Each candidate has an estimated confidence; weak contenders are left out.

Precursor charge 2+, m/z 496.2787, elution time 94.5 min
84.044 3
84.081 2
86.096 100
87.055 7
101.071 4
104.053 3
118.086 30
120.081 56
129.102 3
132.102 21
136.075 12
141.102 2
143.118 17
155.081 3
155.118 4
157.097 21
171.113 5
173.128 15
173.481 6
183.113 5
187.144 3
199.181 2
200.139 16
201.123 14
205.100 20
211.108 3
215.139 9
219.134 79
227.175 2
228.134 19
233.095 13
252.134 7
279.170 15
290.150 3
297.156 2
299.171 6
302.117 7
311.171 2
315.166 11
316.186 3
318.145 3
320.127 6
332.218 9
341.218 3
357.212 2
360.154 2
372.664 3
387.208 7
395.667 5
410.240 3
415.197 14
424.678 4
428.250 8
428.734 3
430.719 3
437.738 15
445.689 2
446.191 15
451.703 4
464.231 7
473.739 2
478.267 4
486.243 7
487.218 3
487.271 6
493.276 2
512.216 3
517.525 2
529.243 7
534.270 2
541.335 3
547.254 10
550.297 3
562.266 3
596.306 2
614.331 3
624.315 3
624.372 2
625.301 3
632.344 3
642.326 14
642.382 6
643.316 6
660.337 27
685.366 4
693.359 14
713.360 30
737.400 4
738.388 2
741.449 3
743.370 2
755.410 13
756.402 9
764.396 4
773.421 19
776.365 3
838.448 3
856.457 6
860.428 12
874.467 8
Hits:
  TMSLNIITV, confident
Calculated monoisotopic mass: 990.5420 Da | Precursor error: +0.9 ppm | Backbone bonds with an ion: 6 of 8 | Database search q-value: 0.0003 | Precursor neutral mass: 990.543 Da
Fragment ions: 86.096 = immonium L/I; 87.055 = immonium N; 104.053 = immonium M; 118.086 = y1; 187.144 = internal IT-CO; 199.181 = internal II-CO; 200.139 = internal LN-CO; 201.123 = y2-H2O; 205.100 = a2; 215.139 = internal IT; 219.134 = y2; 227.175 = internal II; 228.134 = internal LN; 233.095 = b2; 297.156 = internal SLN-H2O; 302.117 = b3-H2O; 315.166 = internal SLN; 320.127 = b3; 332.218 = y3; 341.218 = internal LNI; 415.197 = b4-H2O; 428.250 = internal SLNI; 487.271 = precursor-H2O++; 529.243 = b5-H2O; 541.335 = y5-H2O; 547.254 = b5; 632.344 = a6; 642.326 = b6-H2O; 643.316 = b6-NH3; 660.337 = b6; 741.449 = y7-H2O; 755.410 = b7-H2O; 756.402 = b7-NH3; 773.421 = b7; 856.457 = b8-H2O; 874.467 = b8

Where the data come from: The sample was sourced from Homo sapiens. Recorded for this sample: run type: fraction series; strain: SK-N-MC expressing HLA-A*02:01; material: cells; health: Ewing sarcoma; treatment: interferon gamma; dose: 100 IU/mL; time: 24 h; extract: HLA class I peptides (bb7.2 immunoprecipitation); fraction: 9. Digestion: none; peptides measured without protease treatment. These are HCD spectra acquired on Orbitrap Fusion.